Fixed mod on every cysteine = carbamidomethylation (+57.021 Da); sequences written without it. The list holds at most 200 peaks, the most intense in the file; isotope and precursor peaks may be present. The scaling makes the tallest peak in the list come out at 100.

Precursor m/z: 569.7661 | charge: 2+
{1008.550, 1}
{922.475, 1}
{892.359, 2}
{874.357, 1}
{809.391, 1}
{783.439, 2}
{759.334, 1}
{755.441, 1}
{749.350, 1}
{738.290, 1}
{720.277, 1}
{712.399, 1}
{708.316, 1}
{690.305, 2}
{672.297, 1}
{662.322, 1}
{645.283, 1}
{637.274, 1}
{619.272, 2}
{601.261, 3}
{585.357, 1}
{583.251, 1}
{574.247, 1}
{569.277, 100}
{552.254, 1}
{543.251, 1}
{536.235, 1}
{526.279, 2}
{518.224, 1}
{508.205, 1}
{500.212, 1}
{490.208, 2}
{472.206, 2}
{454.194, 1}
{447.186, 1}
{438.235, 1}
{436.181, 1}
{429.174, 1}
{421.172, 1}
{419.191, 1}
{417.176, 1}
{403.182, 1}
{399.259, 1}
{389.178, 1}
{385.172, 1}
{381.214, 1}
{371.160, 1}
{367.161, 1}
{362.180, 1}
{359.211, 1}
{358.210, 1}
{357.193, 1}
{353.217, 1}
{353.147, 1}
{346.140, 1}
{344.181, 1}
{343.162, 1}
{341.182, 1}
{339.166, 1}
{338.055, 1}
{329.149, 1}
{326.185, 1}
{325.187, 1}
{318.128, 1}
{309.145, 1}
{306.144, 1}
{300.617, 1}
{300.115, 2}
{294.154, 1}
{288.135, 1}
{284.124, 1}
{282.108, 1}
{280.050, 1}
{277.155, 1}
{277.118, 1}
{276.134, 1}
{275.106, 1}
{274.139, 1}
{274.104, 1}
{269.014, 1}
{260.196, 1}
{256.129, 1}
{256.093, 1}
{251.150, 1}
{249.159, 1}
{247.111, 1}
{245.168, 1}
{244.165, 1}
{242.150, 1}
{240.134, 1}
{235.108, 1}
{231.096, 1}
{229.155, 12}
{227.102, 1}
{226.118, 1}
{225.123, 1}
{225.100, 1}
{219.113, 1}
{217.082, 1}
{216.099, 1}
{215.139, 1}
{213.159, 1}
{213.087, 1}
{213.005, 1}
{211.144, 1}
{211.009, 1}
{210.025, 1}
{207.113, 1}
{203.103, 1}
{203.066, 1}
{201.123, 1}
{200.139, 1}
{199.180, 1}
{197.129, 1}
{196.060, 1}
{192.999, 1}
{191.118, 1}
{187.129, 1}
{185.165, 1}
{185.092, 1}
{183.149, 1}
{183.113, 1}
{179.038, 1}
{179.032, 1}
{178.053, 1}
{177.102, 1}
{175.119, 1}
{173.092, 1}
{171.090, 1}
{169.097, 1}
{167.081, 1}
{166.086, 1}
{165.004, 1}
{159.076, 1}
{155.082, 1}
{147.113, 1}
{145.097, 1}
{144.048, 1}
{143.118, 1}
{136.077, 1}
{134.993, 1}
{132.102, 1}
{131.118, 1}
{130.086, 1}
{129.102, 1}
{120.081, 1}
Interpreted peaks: 132.102 -> y1, 229.155 -> y2, 344.181 -> y3, 173.092 -> b2, 274.139 -> b3, 403.182 -> b4, 490.208 -> b5, 708.316 -> b7, 211.144 -> y2-H2O, 155.082 -> b2-H2O, 256.129 -> b3-H2O, 385.172 -> b4-H2O, 472.206 -> b5-H2O, 619.272 -> b6-H2O, 690.305 -> b7-H2O, 892.359 -> b9-H2O, 145.097 -> a2, 256.093 -> internal-ASD-H2O, 274.104 -> internal-ASD, 288.135 -> internal-SFA-H2O, 306.144 -> internal-SFA, 318.128 -> internal-TES, 421.172 -> internal-FASD, 120.081 -> imm. F
Interpretation: TATESFASDPI
Conf.: secure
Alternatives: none
Mods: none; Matched intensity: 17%; Cleavages seen: 8 of 10; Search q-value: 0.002; Taxon: Homo sapiens

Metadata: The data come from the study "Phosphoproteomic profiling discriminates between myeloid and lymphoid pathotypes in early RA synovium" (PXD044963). Organism(s): Homo sapiens. Sample conditions: material: synovial tissue biopsy; clinical group: rheumatoid arthritis, lymphoid pathotype; treatment: none (treatment-naive); extract: total proteome. Proteolytic enzyme: trypsin. The spectra were recorded on Q Exactive.